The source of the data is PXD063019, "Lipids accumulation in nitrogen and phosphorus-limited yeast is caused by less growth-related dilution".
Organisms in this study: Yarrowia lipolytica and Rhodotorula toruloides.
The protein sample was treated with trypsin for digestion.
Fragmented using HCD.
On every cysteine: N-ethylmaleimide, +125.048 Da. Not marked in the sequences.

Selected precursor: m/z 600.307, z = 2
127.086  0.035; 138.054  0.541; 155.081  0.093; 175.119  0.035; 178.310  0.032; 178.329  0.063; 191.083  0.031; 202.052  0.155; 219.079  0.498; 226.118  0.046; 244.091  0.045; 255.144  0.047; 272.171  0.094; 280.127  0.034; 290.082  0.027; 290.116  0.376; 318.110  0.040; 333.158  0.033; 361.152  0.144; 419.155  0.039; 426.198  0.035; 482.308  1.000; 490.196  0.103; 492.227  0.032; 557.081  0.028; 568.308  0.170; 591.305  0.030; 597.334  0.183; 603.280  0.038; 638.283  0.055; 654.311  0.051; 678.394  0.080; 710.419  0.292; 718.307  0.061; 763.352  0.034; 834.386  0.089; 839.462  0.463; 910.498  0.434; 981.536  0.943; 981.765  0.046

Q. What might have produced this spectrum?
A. AM(ox)AAEIDPLPR [0.99]

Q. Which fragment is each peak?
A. {"b2-CH4SO": 155.081, "y1": 175.119, "a2": 191.083, "b2": 219.079, "b3-CH4SO": 226.118, "y2-NH3": 255.144, "y2": 272.171, "b3": 290.116, "a4": 333.158, "b4": 361.152, "b5-CH4SO": 426.198, "y4": 482.308, "b5": 490.196, "precursor-CH4SO^2": 568.308, "precursor-H2O^2": 591.305, "y5": 597.334, "b6": 603.280, "b7-CH4SO": 654.311, "y6": 710.419, "b7": 718.307, "y7": 839.462, "y8": 910.498, "y9": 981.536}

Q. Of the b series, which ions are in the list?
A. b2, b3, b4, b5, b6 and b7.